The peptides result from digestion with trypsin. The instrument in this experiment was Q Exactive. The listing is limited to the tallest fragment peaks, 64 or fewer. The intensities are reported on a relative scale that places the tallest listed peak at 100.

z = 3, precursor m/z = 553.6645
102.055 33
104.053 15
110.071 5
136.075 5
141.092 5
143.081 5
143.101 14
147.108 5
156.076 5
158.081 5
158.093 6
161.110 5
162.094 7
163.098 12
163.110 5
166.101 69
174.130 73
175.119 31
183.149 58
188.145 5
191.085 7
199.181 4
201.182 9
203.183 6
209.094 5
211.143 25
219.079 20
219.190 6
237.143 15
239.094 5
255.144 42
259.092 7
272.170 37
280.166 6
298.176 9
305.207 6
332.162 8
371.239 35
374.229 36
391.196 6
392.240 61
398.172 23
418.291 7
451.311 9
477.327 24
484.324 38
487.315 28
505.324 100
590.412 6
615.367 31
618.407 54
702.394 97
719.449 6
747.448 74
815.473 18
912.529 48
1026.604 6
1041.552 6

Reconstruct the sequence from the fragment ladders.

A neutral mass of 1657.972 Da follows from the precursor at m/z 553.6645 with charge 3+.

y series, read from the C-terminus, beginning at water plus a proton (19.018):
y1 175.119: +156.101 = R
y2 272.170: +97.051 = P
y3 371.239: +99.069 = V
y4 484.324: +113.085 = L/I
y5 615.367: +131.043 = M
y6 702.394: +87.027 = S
y7 815.473: +113.079 = L/I
y8 912.529: +97.056 = P
y9 1041.552: +129.023 = E
Step from the final y ion to the whole peptide (MH+): 617.43 = a gap (residues unknown)

b series | from N-terminus | start H+ (1.007):
b1 392.240: +391.233 = S with the terminal +304.21
b2 505.324: +113.084 = L/I
b3 618.407: +113.083 = L/I
b4 747.448: +129.041 = E

The peptide matched here is [iTRAQ8plex]-SLIEPISMIVPR; its mass is calculated as 1657.974 Da. The steps do not tell L from I, so the letters chosen there are not shown by the ladders.

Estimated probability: 99%
Peaks accounted for: imm. E at 102.06; imm. M at 104.05; y1-NH3 at 158.09; y1 at 175.12; internal PI-CO at 183.15; internal SM-CO at 191.09; internal PI at 211.14; internal SM at 219.08; y2-NH3 at 255.14; y2 at 272.17; internal PIS-H2O at 280.17; internal PIS at 298.18; internal ISM at 332.16; y3 at 371.24; b1 at 392.24; a2 at 477.33; y4 at 484.32; b2-H2O at 487.32; b2 at 505.32; a3 at 590.41; y5 at 615.37; b3 at 618.41; y6 at 702.39; b4 at 747.45; y7 at 815.47; y8 at 912.53; b7-H2O at 1026.60; y9 at 1041.55